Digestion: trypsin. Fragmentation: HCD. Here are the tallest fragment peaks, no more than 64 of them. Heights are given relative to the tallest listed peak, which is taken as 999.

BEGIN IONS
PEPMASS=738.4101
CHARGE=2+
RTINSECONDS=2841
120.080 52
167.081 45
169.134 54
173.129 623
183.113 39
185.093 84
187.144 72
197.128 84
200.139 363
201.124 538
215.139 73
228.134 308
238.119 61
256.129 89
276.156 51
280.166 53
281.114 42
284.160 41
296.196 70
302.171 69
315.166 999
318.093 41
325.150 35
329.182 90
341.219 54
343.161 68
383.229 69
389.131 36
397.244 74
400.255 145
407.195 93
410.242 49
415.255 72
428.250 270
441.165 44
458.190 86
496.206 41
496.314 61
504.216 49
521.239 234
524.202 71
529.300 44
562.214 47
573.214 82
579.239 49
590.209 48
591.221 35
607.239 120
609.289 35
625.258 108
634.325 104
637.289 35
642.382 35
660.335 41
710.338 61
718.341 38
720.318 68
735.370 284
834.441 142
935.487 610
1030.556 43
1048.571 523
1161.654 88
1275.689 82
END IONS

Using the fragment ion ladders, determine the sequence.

Neutral precursor mass: 1474.806 Da, from m/z 738.4101 at charge 2+.

y ladder from the C-terminus, baseline water + proton = 19.018:
y2 276.156: +257.138 = perhaps E + K, or R + T (order unknown)
y3 407.195: +131.039 = M
y4 521.239: +114.044 = N
y5 634.325: +113.086 = L/I
y6 735.370: +101.045 = T
y7 834.441: +99.071 = V
y8 935.487: +101.046 = T
y9 1048.571: +113.084 = L/I
y10 1161.654: +113.083 = L/I
y11 1275.689: +114.035 = N
Gap between the last y ion and the whole peptide (MH+): 200.12 = perhaps L/I + S, or T + V (order unknown)

From a start of one proton (1.007), the b ions read from the N-terminal end:
b2 201.124: +200.117 = perhaps L/I + S, or T + V (order unknown)
b3 315.166: +114.042 = N
b4 428.250: +113.084 = L/I
b6 642.382: +214.132 = perhaps L/I + T (order unknown)

The steps fix [200.117]NLLTVTLNM[257.138], where a mass stands for residues that they leave open. L is written for L/I.

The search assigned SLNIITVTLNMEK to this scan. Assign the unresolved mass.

200.117 = SL (calculated 200.116)
257.138 = EK (calculated 257.138)
The peptide's calculated mass is 1474.807 Da.

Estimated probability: 99%
Explained peaks:
276.156	y2 +EK
407.195	y3 +M
521.239	y4 +N
634.325	y5 +L
735.370	y6 +T
834.441	y7 +V
935.487	y8 +T
1048.571	y9 +I
1161.654	y10 +I
1275.689	y11 +N
201.124	b2 +SL
315.166	b3 +N
428.250	b4 +I
642.382	b6 +IT
504.216	y4-NH3
718.341	y6-NH3
1030.556	y9-H2O
183.113	b2-H2O
410.242	b4-H2O
173.129	a2
400.255	a4
187.144	int(IT-CO)
197.128	int(IT-H2O)
200.139	int(LN-CO)
215.139	int(IT)
228.134	int(LN)
284.160	int(TVT-H2O)
302.171	int(TVT)
329.182	int(TLN)
341.219	int(LNI)
415.255	int(ITVT)